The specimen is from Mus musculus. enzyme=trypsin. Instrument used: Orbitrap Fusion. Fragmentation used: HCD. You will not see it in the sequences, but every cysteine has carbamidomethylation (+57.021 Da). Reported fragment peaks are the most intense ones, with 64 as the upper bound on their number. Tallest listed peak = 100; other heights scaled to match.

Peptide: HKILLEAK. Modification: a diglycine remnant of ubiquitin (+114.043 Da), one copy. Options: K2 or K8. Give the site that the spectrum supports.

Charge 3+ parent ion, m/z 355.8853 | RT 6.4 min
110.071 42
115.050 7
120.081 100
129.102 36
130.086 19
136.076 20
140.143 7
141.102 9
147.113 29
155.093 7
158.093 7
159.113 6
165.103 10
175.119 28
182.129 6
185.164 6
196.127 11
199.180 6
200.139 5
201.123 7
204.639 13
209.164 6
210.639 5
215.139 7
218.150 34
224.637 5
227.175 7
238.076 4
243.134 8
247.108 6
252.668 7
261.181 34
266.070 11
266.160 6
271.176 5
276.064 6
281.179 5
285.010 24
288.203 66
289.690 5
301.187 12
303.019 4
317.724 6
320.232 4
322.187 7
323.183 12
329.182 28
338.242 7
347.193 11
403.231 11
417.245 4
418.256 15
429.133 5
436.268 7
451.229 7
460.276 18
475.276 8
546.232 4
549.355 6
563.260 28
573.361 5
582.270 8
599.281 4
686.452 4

y1 at 147.113, y2 at 218.150 and y4 at 460.276 can be matched with the modification on K2, but not with it on K8. HK[GG]ILLEAK, with K2 as the site.

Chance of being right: 0.99
Fragment matches: {"110.071": "imm(H)", "129.102": "y1-H2O", "130.086": "y1-NH3", "147.113": "y1", "200.139": "y2-H2O", "201.123": "y2-NH3", "218.150": "y2", "329.182": "y3-H2O", "347.193": "y3", "460.276": "y4", "475.276": "b3-H2O", "573.361": "y5", "686.452": "y6"}